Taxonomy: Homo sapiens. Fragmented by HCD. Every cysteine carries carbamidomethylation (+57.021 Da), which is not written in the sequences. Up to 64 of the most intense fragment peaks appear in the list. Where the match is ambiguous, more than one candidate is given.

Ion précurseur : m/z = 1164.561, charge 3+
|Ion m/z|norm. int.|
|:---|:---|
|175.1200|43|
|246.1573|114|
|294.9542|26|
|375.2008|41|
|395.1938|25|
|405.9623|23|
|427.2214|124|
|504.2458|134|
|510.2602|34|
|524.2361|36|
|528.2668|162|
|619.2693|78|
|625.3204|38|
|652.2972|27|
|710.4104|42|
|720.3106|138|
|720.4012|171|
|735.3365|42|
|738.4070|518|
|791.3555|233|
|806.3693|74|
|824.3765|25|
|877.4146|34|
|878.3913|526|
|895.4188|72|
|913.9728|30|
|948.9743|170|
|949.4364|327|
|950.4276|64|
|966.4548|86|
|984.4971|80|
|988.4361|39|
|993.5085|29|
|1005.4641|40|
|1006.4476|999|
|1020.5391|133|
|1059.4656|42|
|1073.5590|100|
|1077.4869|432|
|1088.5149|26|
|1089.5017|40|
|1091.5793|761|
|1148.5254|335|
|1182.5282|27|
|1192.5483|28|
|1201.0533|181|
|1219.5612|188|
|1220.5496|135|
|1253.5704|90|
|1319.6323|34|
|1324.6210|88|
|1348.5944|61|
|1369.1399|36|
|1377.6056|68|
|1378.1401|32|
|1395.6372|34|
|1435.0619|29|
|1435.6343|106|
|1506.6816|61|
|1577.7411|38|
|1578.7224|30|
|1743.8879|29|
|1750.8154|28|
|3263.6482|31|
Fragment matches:
1006.4476: y10
1091.5793: b11
878.3913: y8
738.4070: b7
1077.4869: y11
1148.5254: y12
949.4364: y9
791.3555: y7
1219.5612: y13
1201.0533: y26^2+
720.4012: b7-H2O
528.2668: b5
720.3106: y6
504.2458: y4
1020.5391: b10
427.2214: b4
246.1573: y2
1435.6343: y15
1073.5590: b11-H2O
619.2693: y5
1506.6816: y16
1348.5944: y14
175.1200: y1
1059.4656: y11-H2O
710.4104: a7
375.2008: y3
988.4361: y10-H2O
625.3204: b6
524.2361: PPEAE internal
510.2602: b5-H2O
1192.5483: y26-NH3^2+
395.1938: APPE internal
Proposed peptide: PTIDTPLPGQAPPEAEGATAAASEAAAGASATDEEAR (99%)
Elemental formula: C145H231N41O59
Intensity explained: 79%
From protein: Ubiquitin-associated domain-containing protein 1 (UBAC1, Q9BSL1)
Species: Homo sapiens
Residues whose order the peaks leave open: P1-D4, P8-Q10, P12-A21